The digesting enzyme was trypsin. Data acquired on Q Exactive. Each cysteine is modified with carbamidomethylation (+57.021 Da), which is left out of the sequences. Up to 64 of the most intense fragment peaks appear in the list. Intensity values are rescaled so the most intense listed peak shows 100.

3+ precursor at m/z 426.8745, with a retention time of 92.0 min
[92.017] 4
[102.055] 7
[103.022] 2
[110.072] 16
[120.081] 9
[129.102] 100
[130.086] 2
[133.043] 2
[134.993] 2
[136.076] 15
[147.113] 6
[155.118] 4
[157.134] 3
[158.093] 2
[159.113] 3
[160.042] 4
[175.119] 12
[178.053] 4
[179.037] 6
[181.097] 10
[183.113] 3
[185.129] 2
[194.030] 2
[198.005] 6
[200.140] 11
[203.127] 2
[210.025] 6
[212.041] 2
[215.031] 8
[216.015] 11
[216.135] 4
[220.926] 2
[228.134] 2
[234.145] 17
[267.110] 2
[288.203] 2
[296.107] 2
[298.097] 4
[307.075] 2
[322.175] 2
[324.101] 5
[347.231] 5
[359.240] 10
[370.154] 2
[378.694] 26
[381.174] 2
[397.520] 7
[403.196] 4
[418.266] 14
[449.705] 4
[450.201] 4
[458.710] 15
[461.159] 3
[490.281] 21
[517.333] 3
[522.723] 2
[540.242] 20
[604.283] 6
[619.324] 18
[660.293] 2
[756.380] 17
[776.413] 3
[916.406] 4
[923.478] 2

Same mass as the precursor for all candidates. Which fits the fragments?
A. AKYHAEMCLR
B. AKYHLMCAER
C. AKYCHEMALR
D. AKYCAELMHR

Choice C, AKYCHEMALR.

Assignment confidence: very high
Annotation:
- y1, 175.119
- y2, 288.203
- y3, 359.240
- y4, 490.281
- y5, 619.324
- y6, 756.380
- y6(2+), 378.694
- y7, 916.406
- y7(2+), 458.710
- y8(2+), 540.242
- y9(2+), 604.283
- y9(3+), 403.196
- b2, 200.140
- b5, 660.293
- y1-NH3, 158.093
- y7-H2O(2+), 449.705
- y7-NH3(2+), 450.201
- b2-NH3, 183.113
- internal AL-CO, 157.134
- internal AL, 185.129
- internal HE, 267.110
- internal YC-CO, 296.107
- internal CH, 298.097
- internal YC, 324.101
- internal YCH, 461.159
- imm(E), 102.055
- imm(H), 110.072
- imm(C(cam)), 133.043
- imm(Y), 136.076